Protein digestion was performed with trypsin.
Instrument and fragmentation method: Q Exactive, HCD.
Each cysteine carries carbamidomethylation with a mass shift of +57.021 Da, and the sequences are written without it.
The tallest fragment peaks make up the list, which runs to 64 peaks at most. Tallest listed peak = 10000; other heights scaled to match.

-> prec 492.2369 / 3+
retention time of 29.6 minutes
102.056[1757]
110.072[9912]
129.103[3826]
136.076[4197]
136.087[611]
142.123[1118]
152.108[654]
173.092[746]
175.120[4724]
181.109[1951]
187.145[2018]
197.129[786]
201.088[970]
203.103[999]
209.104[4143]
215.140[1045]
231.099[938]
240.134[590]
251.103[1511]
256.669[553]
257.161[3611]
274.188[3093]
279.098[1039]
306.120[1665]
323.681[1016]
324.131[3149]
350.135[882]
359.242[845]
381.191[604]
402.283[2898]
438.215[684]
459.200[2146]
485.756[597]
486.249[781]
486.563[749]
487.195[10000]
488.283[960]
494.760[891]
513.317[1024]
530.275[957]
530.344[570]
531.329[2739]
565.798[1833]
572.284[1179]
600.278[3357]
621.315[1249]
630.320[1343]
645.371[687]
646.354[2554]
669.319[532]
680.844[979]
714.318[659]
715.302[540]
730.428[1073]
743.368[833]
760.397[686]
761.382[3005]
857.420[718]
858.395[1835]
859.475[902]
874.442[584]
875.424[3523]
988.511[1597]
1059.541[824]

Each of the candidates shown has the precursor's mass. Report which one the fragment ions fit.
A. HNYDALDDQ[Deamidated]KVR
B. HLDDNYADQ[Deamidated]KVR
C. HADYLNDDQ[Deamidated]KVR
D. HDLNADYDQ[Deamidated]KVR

HADYLNDDQ[Deamidated]KVR, candidate C. Ion types: b and y; matched: 10 for A, 7 for B, 18 for C and 7 for D.

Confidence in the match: 98%
Peak identities:
y1	175.120
y2	274.188
y3	402.283
y4	531.329
y5	646.354
y5^2	323.681
y6	761.382
y6^2	381.191
y7	875.424
y7^2	438.215
y8	988.511
y8^2	494.760
y11^2	669.319
b2	209.104
b3	324.131
b4	487.195
b5	600.278
b6	714.318
y2-NH3	257.161
y4-H2O	513.317
y6-H2O	743.368
y7-H2O	857.420
y7-NH3	858.395
y8-H2O^2	485.756
y8-NH3^2	486.249
b3-H2O	306.120
a2	181.109
a4	459.200
a5	572.284
parent-NH3^3	486.563
int DY-CO	251.103
int DY	279.098
int ADY	350.135
imm. H	110.072
imm. Y	136.076